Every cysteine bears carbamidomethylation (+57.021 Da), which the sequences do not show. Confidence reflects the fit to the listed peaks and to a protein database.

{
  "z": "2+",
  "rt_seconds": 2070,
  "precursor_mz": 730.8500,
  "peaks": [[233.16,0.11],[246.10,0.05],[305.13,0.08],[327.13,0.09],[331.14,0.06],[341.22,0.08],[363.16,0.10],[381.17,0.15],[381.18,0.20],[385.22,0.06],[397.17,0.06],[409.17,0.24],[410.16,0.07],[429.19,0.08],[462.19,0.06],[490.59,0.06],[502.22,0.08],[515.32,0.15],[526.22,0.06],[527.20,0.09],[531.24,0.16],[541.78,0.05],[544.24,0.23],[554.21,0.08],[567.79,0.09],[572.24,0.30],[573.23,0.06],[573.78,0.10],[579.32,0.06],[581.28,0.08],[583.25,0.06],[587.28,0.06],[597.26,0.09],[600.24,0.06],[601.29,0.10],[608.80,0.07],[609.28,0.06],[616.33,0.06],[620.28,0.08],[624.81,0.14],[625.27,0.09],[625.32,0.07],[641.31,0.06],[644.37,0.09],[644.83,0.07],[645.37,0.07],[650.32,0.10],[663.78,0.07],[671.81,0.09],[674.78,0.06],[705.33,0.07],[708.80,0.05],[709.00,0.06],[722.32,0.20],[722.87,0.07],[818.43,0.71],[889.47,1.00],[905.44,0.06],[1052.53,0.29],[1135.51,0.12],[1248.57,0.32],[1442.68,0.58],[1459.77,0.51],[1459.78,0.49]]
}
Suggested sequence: SGTYYASSELNLR
Confidence: firm
Also possible: none
Mods: none
Chemical formula: C63H97N17O23
Mass error: -6.1 ppm
Measured neutral mass: 1459.685 Da
Order not fixed by the main ion series: S1-T3, L10-R13
Explained peaks: {"246.10": "b3", "385.22": "y3-NH3", "409.17": "b4", "515.32": "y4", "544.24": "a5", "572.24": "b5", "625.27": "b6-H2O", "644.37": "y5", "650.32": "y11-NH3(2+)", "818.43": "y7", "889.47": "y8", "1052.53": "y9"}

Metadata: Proteolysis: trypsin.